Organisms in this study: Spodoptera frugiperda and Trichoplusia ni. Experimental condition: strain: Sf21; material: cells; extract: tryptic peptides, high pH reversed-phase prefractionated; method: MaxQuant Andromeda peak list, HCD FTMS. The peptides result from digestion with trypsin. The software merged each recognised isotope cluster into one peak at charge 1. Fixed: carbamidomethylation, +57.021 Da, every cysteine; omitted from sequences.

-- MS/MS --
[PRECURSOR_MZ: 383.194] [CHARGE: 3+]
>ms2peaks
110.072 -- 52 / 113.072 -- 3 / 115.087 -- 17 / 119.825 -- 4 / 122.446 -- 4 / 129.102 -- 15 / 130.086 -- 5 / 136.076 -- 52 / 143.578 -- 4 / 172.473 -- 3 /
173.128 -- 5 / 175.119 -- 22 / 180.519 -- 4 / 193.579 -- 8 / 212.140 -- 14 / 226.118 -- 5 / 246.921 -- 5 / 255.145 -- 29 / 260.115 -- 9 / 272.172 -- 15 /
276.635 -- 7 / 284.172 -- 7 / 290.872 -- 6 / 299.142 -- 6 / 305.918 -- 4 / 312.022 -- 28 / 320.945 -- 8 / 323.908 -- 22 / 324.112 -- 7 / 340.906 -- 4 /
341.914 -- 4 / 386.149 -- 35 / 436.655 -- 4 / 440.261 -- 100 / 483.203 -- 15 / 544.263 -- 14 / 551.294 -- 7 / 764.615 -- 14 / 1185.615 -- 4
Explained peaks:
  110.072 imm. H
  175.119 y1
  193.579 b3++
  226.118 int. PQ
  255.145 y2-NH3
  272.172 y2
  386.149 b3
  440.261 y4
  483.203 b4
  551.294 y5-NH3
Candidates:
* HTM(ox)PPQPAPR, probability 98%
Chemical formula: C49H78N16O14S
Matched intensity: 51%
Backbone bonds with an ion: 5 of 9
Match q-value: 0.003
Stretches of unproven order: H1-M3, P5-Q6, P7-A8